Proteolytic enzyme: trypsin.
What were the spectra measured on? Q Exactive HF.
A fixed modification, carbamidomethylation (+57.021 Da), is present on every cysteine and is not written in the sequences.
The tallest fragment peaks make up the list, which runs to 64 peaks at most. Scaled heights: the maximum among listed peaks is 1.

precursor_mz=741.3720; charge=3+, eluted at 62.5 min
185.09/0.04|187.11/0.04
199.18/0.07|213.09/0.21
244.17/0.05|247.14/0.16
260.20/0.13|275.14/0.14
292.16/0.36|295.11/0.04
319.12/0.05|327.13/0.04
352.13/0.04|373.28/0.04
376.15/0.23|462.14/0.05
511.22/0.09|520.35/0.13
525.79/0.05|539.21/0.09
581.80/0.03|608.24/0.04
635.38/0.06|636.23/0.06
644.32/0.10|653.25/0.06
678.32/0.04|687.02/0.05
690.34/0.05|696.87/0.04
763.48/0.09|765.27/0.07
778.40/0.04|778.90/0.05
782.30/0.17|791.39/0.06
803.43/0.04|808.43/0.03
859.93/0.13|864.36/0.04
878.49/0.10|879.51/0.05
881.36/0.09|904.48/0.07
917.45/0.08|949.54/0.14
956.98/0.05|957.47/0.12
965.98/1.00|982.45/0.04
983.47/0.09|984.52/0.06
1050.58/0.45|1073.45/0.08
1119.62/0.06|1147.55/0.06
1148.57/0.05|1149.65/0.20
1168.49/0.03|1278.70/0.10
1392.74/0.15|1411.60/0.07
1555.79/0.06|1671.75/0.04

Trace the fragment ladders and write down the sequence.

Precursor neutral mass is 2221.094 Da (m/z 741.3720, charge state 3+).

y ladder (C-terminus first), start = water + proton (19.018):
y2 260.20: +241.18 = possibly K + L/I
y3 373.28: +113.08 = L/I
y4 520.35: +147.07 = F
y5 635.38: +115.03 = D
y6 763.48: +128.10 = K
y7 878.49: +115.01 = D
y8 949.54: +71.05 = A
y9 1050.58: +101.04 = T
y10 1149.65: +99.07 = V
y11 1278.70: +129.05 = E
y12 1392.74: +114.04 = N
y13 1555.79: +163.05 = Y
MH+ - last y ion: 666.31 = a gap, left open

b ions in order from the N-terminus, measured from a proton (1.007):
b2 292.16: +291.15 = possibly K + Y
b(n) 1073.45: +781.29 = a gap, left open

b 292.16 plus y 1555.79 differs from the neutral mass plus two protons by 375.16 = a gap, left open

What the steps support is [gap 291.15][gap 375.16]YNEVTADKDFL[gap 241.18]; they leave the rest open. Each L may be isoleucine.

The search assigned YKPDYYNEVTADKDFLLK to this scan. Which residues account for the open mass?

YK accounts for the 291.15 gap (calc. 291.158).
PDY accounts for the 375.16 gap (calc. 375.143).
LK accounts for the 241.18 gap (calc. 241.179).
The peptide's calculated mass is 2221.094 Da.

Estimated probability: 0.99
Explained peaks:
185.09	int. PD-CO
213.09	int. PD
260.20	y2
275.14	b2-NH3
292.16	b2
327.13	int. YY
373.28	y3
376.15	int. PDY
520.35	y4
525.79	y9++
539.21	int. PDYY
635.38	y5
644.32	y16+++
687.02	y17+++
696.87	y12++
763.48	y6
778.40	y13++
778.90	y13++ iso1
782.30	int. PDYYNE
859.93	y14++
878.49	y7
917.45	y15++
949.54	y8
956.98	y16-H2O++
957.47	y16-NH3++
965.98	y16++
1050.58	y9
1073.45	b8
1149.65	y10
1278.70	y11
1392.74	y12
1555.79	y13